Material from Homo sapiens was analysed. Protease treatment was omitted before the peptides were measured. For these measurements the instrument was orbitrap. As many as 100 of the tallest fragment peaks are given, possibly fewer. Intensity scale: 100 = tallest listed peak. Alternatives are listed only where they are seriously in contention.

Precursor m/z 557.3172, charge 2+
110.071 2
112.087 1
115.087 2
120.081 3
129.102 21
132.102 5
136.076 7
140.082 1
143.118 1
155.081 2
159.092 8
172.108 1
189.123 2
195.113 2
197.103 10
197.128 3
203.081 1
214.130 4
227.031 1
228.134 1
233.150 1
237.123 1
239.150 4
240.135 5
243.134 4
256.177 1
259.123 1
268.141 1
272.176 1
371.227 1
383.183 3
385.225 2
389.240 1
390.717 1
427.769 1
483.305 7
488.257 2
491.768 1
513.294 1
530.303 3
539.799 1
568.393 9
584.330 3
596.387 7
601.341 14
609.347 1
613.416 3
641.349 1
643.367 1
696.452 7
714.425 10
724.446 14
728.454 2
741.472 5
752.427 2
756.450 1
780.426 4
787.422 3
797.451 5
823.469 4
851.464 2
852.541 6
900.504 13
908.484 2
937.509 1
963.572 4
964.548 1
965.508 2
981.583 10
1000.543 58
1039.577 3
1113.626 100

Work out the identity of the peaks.
132.10 y1 +L, 189.12 y2 +G, 530.30 y6, 601.34 y7 +A, 714.43 y8 +L, 900.50 y9 +W, 214.13 b2 +GR, 513.29 b4 +WL, 584.33 b5 +A, 641.35 b6 +G, 797.45 b7 +R, 491.77 b10^2 +AGG, 228.13 y3-H2O, 1039.58 y10-NH3, 197.10 b2-NH3, 383.18 b3-NH3, 780.43 b7-NH3, 390.72 b7-NH3^2, 851.46 b8-NH3, 908.48 b9-NH3, 965.51 b10-NH3, 1113.63 precursor, 112.09 R-NH3 immonium, 159.09 W immonium

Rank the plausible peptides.
GRWLAGRAGGL, 99%

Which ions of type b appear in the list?
b2, b4, b5, b6, b7 and b10.

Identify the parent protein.
Sterol regulatory element-binding protein 1 (SREBF1, P36956), residues 642 to 652.

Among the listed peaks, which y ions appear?
y1, y2, y6, y7, y8 and y9.